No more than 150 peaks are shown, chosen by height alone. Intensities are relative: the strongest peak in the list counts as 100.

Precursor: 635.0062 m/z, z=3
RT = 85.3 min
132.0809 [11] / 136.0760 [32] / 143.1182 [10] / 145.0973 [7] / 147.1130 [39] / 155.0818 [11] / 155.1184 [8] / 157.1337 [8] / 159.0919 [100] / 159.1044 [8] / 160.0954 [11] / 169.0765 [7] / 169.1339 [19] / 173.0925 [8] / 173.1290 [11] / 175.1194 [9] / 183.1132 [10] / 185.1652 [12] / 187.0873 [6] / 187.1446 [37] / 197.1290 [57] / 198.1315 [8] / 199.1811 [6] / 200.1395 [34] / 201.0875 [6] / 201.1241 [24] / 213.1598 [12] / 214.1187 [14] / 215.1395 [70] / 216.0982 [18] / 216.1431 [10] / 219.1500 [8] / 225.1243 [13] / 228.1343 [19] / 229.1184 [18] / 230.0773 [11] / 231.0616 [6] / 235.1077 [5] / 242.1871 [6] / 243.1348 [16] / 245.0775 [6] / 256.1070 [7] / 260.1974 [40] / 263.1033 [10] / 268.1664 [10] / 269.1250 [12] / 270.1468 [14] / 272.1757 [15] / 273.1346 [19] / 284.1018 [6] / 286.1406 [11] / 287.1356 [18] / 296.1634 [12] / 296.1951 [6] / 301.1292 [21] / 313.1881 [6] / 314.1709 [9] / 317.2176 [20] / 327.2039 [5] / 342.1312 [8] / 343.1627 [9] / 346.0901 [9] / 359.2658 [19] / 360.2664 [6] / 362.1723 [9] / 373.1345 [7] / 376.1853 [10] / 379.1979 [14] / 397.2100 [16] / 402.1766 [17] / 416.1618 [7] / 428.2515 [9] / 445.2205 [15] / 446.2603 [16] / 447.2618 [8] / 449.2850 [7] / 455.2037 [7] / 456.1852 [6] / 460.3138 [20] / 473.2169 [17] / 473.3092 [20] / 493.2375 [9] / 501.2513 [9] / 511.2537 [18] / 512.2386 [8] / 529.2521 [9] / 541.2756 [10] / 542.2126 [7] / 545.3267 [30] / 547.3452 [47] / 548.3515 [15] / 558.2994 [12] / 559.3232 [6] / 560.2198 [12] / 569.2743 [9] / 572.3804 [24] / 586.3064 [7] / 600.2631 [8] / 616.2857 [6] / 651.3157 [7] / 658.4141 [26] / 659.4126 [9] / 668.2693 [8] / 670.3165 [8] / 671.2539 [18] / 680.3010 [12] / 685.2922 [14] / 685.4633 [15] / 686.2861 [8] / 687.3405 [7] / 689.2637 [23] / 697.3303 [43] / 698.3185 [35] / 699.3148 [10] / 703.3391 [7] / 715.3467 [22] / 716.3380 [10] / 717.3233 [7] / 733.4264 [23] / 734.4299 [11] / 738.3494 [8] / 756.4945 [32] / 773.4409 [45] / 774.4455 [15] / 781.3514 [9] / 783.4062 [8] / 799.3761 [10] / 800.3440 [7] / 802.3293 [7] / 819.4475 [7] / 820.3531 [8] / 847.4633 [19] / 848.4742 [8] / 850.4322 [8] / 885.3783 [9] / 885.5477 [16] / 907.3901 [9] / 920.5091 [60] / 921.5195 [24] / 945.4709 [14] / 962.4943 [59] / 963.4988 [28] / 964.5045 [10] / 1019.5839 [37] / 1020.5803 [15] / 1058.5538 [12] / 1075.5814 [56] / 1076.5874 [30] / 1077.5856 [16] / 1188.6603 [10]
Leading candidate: EIATNWIIDNWSTVLK, probability 0.99
Modified residues: none | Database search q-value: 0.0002
Assigned peaks:
immonium W	159.0919
a2	215.1395
y8	962.4943
y9	1075.5814
y5	547.3452
b6-H2O	697.3303
y2	260.1974
y1	147.1130
b6-NH3	698.3185
y9+i	1076.5874
y8+i	963.4988
y6	733.4264
b6	715.3467
y4	460.3138
y3	359.2658
y7	847.4633
b5-H2O	511.2537
internal-ATN	287.1356
internal-ATNW	473.2169
internal-TNW	402.1766
b2	243.1348
b4-H2O	397.2100
y9+2i	1077.5856
y5+i	548.3515
y8-NH3	945.4709
b2-H2O	225.1243
internal-ATN-H2O	269.1250
b3-H2O	296.1634
y9-NH3	1058.5538
immonium W+i	160.0954
y6+i	734.4299
a2+i	216.1431
y8+2i	964.5045
y10	1188.6603
internal-IDN	343.1627
b3	314.1709
b5-NH3	512.2386
y7+i	848.4742
y2-H2O	242.1871
y3+i	360.2664
Likely interfering peptide: TLDDDEPVVFDIVEGLK, 3+, precursor 635.32. Ions: y3 317.2176, y4 446.2603, y5 545.3267, b5 560.2198, y6 658.4141, b6 689.2637, y7 773.4409, y8 920.5091, y9 1019.5839

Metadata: Digestion enzyme: trypsin. The method of fragmentation was HCD.